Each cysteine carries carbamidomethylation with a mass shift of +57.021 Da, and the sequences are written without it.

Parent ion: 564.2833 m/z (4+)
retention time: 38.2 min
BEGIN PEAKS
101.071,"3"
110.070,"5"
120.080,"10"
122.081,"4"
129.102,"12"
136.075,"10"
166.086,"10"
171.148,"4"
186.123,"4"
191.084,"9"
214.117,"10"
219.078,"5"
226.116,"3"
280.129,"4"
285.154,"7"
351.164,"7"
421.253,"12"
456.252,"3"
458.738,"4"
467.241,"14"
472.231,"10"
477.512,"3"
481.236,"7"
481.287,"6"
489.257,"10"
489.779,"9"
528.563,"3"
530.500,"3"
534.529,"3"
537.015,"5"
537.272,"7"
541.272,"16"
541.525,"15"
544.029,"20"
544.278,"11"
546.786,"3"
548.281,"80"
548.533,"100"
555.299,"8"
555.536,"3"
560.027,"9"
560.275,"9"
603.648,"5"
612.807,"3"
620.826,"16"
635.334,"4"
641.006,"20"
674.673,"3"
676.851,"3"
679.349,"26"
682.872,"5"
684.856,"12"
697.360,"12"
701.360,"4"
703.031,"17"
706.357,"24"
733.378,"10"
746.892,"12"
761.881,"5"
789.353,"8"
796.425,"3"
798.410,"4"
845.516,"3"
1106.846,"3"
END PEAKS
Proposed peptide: M(ox)ADIRDAPQDFHPDRVKAR
Reliability: high, 90%
Chemical formula: C95H152N32O30S | Precursor mass error: -1.4 ppm | Matched intensity: 55% | From protein: Filamin-A (FLNA, P21333) | Protein positions: 660-678 | Organism: Homo sapiens | Neutral mass: 2253.104 Da | Stretches of unproven order: I4-A7, D10-F11, P13-R19
Peaks accounted for: parent-CH4SO^4+ iso1 at 548.533 | parent-CH4SO^4+ at 548.281 | y(17)^3+ at 679.349 | y(16)^3+ at 641.006 | y(18)^3+ at 703.031 | y(10)^2+ at 620.826 | y(7)^2+ at 421.253 | y(11)^2+ at 684.856 | y(12)^3+ at 489.257 | y(12)^2+ at 733.378 | immonium F at 120.080 | parent-NH3^4+ at 560.027 | a(2) at 191.084 | y(8)^2+ at 489.779 | parent-NH3^4+ iso1 at 560.275 | b(7) at 789.353 | b(2) at 219.078 | immonium H at 110.070 | immonium Q at 101.071 | int ADIR at 456.252

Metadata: Origin (species): Homo sapiens. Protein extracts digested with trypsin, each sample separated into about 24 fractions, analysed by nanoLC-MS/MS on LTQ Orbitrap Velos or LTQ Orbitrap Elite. Spectra were acquired by HCD fragmentation.